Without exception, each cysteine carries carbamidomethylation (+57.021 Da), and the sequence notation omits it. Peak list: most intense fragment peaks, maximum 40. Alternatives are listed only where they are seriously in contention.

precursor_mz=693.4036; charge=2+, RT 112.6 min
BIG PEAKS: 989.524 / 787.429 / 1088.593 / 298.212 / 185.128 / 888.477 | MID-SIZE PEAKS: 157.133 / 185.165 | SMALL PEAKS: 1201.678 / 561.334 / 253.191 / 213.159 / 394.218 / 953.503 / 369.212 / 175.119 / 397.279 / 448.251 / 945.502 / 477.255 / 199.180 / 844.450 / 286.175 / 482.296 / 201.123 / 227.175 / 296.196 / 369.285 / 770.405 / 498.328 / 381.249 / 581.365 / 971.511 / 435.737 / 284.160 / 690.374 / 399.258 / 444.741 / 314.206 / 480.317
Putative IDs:
  ALIVTTPEISSVR 0.99
Mods: none
Formula: C61H108N16O20
Monoisotopic mass: 1384.7926 Da
Share of listed intensity explained: 91%
Source protein: Septum site-determining protein MinD (minD, B9LA89)
Location: 138-150
Measured neutral mass: 1384.793 Da
Matched peaks: y9 at 989.524; y7 at 787.429; y10 at 1088.593; b3 at 298.212; b2 at 185.128; y8 at 888.477; a2 at 157.133; internal IV-CO at 185.165; y11 at 1201.678; y5 at 561.334; internal IV at 213.159; y7^2 at 394.218; y1 at 175.119; b4 at 397.279; y4 at 448.251; internal LI-CO at 199.180; internal VT at 201.123; internal LI at 227.175; internal IVT-H2O at 296.196; a4 at 369.285; y7-NH3 at 770.405; b5 at 498.328; b6-H2O at 581.365; y9-H2O at 971.511; y8-H2O^2 at 435.737; y6 at 690.374; y8^2 at 444.741; internal IVT at 314.206; b5-H2O at 480.317

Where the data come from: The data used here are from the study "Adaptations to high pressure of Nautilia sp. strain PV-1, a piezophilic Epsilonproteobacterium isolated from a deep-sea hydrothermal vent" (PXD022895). Sample from Nautilia sp. PV-1. Recorded for this sample: strain: PV-1; material: cells; genome: NZ_CP026530. Peptides were produced with trypsin as the protease. These spectra were measured on Q Exactive HF.